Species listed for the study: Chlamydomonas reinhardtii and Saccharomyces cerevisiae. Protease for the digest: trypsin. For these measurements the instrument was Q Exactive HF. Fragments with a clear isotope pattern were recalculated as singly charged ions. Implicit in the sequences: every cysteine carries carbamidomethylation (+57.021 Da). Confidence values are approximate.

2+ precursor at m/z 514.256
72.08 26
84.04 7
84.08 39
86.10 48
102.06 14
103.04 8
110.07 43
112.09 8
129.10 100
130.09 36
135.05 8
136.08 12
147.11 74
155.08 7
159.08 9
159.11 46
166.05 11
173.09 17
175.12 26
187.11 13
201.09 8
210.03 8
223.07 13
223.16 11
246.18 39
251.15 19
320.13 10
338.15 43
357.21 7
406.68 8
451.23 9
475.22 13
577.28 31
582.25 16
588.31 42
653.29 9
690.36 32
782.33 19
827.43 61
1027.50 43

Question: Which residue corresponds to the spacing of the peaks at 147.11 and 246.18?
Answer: The residue mass of valine (V) is 99.07, which matches the gap of 99.07.

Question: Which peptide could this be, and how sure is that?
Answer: AEHLSDEVK (99%)

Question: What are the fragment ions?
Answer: Imm-V 72.08, Imm-E-H2O 84.04, Imm-K-NH3 84.08, Imm-L/I 86.10, Imm-E 102.06, Imm-H 110.07, y1-H2O 129.10, y1-NH3 130.09, y1 147.11, a2 173.09, b2 201.09, int. HL-CO 223.16, y2 246.18, int. HL 251.15, b3-H2O 320.13, b3 338.15, y3-H2O 357.21, b4 451.23, y5 577.28, b6 653.29, y6 690.36, b7 782.33, y7 827.43, parent 1027.50

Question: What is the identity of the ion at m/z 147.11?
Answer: It is y1 at m/z 147.11: the last residue (K), charge 1+.

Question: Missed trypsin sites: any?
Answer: Count: 0.

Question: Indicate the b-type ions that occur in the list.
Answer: b2, b3, b4, b6 and b7.